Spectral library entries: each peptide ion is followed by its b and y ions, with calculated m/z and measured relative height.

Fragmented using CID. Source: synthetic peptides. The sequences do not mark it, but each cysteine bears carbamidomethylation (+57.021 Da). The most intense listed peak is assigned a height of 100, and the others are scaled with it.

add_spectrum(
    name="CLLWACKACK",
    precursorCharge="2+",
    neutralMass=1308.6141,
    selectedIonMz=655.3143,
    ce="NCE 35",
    mz_array=np.array([274.1220, 307.1435, 333.6567, 369.1753, 378.1806, 387.2061, 462.2149, 466.7277, 502.2462, 506.2755, 518.7570, 573.2853, 575.2990, 582.2615, 644.3225, 666.3062, 737.3433, 804.3531, 923.4226, 932.4481, 1003.4852, 1036.5067, 1149.5907, 1163.5159]),
    intensity_array=np.array([28.37, 9.80, 0.21, 3.63, 11.62, 60.79, 4.31, 0.41, 1.26, 6.85, 25.54, 11.15, 6.40, 3.45, 9.34, 26.42, 80.42, 3.64, 100.00, 2.93, 11.99, 52.69, 0.62, 10.19]),
    ion=["b2", "y2", "y5^2", "y6^2", "y3", "b3", "y7^2", "b7^2", "b8^2", "y4", "y8^2", "b4", "y9^2", "b9^2", "b5", "y5", "y6", "b6", "y7", "b7", "b8", "y8", "y9", "b9"]
)

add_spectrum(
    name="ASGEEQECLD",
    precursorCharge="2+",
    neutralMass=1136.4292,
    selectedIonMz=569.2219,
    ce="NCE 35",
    mz_array=np.array([216.0979, 247.1288, 345.1405, 407.1595, 474.1831, 536.2021, 602.2416, 664.2607, 731.2842, 793.3033, 891.3149, 922.3458, 979.3673, 1004.3989]),
    intensity_array=np.array([1.03, 17.68, 12.15, 51.14, 27.35, 97.81, 88.24, 23.00, 63.32, 18.63, 100.00, 1.37, 0.70, 95.53]),
    ion=["b3", "y2", "b4", "y3", "b5", "y4", "b6", "y5", "b7", "y6", "b8", "y7", "y8", "b9"]
)

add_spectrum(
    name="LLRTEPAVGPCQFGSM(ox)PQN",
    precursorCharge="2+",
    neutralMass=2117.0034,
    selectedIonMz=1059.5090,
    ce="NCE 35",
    mz_array=np.array([358.1721, 383.2765, 469.2769, 484.3242, 505.2075, 517.8033, 592.2396, 613.3668, 649.2610, 710.4196, 735.3821, 781.4567, 796.3294, 807.4089, 880.5251, 924.3880, 929.4529, 937.5466, 946.4249, 993.4822, 1034.5994, 1084.4187, 1181.4714, 1194.6300, 1238.4929, 1322.6885, 1337.5613, 1408.5984, 1469.7570, 1505.6511, 1526.7784, 1613.8104, 1634.6937, 1735.7415, 1760.8458, 1891.8425]),
    intensity_array=np.array([16.31, 3.04, 0.58, 2.58, 2.76, 0.39, 1.46, 32.57, 4.30, 2.65, 1.27, 23.25, 6.99, 1.66, 100.00, 3.67, 3.88, 21.62, 11.45, 34.18, 2.01, 0.35, 12.02, 3.35, 53.76, 10.65, 12.01, 1.07, 12.74, 21.67, 3.82, 4.97, 1.03, 2.30, 32.57, 0.17]),
    ion=["y3", "b3", "b9^2", "b4", "y4", "b10^2", "y5", "b5", "y6", "b6", "b13^2", "b7", "y7", "b15^2", "b8", "y8", "b17^2", "b9", "y17^2", "b18^2", "b10", "y9", "y10", "b11", "y11", "b12", "y12", "y13", "b13", "y14", "b14", "b15", "y15", "y16", "b16", "y17"]
)

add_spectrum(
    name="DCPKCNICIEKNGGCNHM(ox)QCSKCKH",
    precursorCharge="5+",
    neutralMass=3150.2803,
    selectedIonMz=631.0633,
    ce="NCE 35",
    mz_array=np.array([220.4480, 222.6048, 251.1099, 276.0649, 284.1717, 286.6523, 316.4777, 330.1683, 331.1253, 373.1176, 388.1467, 410.1837, 411.1758, 444.6888, 449.1901, 473.5457, 474.2129, 501.2126, 502.5337, 524.7041, 540.5480, 547.7307, 549.5743, 572.2973, 578.5623, 581.2461, 602.9178, 616.2601, 621.2606, 645.7674, 659.3293, 661.2432, 664.2748, 673.2816, 686.6185, 701.9695, 709.8149, 753.2969, 766.8364, 775.2862, 778.3165, 793.0078, 795.3471, 810.3184, 819.3600, 831.0220, 831.6600, 860.6707, 867.3398, 884.3656, 888.3702, 903.3690, 903.8732, 927.0639, 931.3873, 947.4186, 956.7126, 959.4149, 960.8946, 995.9086, 999.4109, 1012.7584, 1048.4009, 1052.4506, 1094.4540, 1102.9418, 1132.4659, 1161.4850, 1166.9711, 1231.5129, 1246.9863, 1290.5024, 1290.5276, 1354.5499, 1434.5652, 1532.6654, 1646.7084]),
    intensity_array=np.array([0.25, 1.09, 0.76, 51.90, 2.43, 0.54, 2.28, 1.52, 0.43, 6.60, 9.21, 1.59, 6.07, 19.68, 4.31, 2.42, 2.09, 7.87, 5.71, 13.93, 6.42, 18.16, 5.00, 19.58, 14.93, 10.25, 24.77, 61.72, 21.28, 6.92, 10.67, 11.61, 30.74, 9.84, 29.74, 100.00, 15.60, 9.12, 7.90, 65.58, 11.01, 10.30, 15.49, 14.32, 3.98, 7.54, 9.91, 8.03, 35.47, 16.48, 29.54, 43.58, 43.58, 3.02, 11.00, 4.24, 13.44, 2.55, 4.88, 7.03, 1.94, 1.07, 6.23, 1.35, 1.52, 0.18, 0.75, 2.90, 0.51, 0.14, 0.32, 6.03, 6.03, 0.11, 0.08, 0.33, 0.06]),
    ion=["y5^3", "y3^2", "b4^2", "b2", "y2", "y4^2", "y7^3", "y5^2", "b5^2", "b3", "b6^2", "y6^2", "y9^3", "b7^2", "y10^3", "b11^3", "y7^2", "b4", "y11^3", "b8^2", "y13^3", "y8^2", "b14^3", "y4", "y14^3", "b9^2", "b15^3", "y9^2", "y15^3", "b10^2", "y5", "b5", "y16^3", "y10^2", "b17^3", "y17^3", "b11^2", "y11^2", "b12^2", "b6", "b19^3", "y19^3", "b13^2", "y13^2", "y6", "y20^3", "b20^3", "b21^3", "y14^2", "y21^3", "b7", "b22^3", "b15^2", "y22^3", "y15^2", "y7", "b23^3", "y23^3", "b16^2", "y16^2", "b24^3", "y24^3", "b8", "y17^2", "y8", "b18^2", "y18^2", "b9", "b19^2", "y9", "b20^2", "b21^2", "b10", "b22^2", "b23^2", "b12", "b14"]
)